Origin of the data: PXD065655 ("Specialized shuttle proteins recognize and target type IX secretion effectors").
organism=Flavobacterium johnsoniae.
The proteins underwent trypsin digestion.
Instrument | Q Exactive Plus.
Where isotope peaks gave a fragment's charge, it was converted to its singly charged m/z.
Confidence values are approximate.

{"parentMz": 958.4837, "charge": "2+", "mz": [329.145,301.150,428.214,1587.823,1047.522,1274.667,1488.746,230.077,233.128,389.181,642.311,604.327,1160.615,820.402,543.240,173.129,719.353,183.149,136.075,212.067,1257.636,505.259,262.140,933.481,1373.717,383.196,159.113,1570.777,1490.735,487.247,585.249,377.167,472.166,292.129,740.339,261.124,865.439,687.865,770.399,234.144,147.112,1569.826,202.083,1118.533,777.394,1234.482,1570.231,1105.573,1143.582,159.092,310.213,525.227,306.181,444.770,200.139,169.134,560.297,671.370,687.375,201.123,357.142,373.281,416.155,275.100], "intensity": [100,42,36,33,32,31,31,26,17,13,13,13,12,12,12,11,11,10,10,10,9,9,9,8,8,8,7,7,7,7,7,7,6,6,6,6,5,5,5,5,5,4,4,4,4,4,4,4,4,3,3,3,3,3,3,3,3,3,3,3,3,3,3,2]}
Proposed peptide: [+27.9949]-SNVVDVNINLTDVKDDK
Confidence in the match: 0.85
Competing matches: another sequence or form [0.15]
Modified residues: formylation on the N-terminus
Elemental formula: C80H134N22O32
Theoretical neutral mass: 1914.9535 Da
Error: -0.3 ppm
Matched intensity: 73%
Backbone bonds with an ion: 15 of 16
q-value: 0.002
Protein's organism: Flavobacterium johnsoniae
Observed mass: 1914.953 Da
Identified fragments:
329.145,b3
301.150,a3
428.214,b4
1587.823,y14
1047.522,y9
1274.667,y11
1488.746,y13
230.077,b2
642.311,b6
604.327,y5
1160.615,y10
820.402,y7
543.240,b5
719.353,y6
212.067,b2-H2O
1257.636,y11-NH3
505.259,y4
262.140,y2
933.481,y8
1373.717,y12
1570.777,y14-NH3
487.247,y4-H2O
377.167,y3
770.399,b14++
147.112,y1
1569.826,y14-H2O
202.083,a2
1143.582,y10-NH3
525.227,b5-H2O
687.375,y12++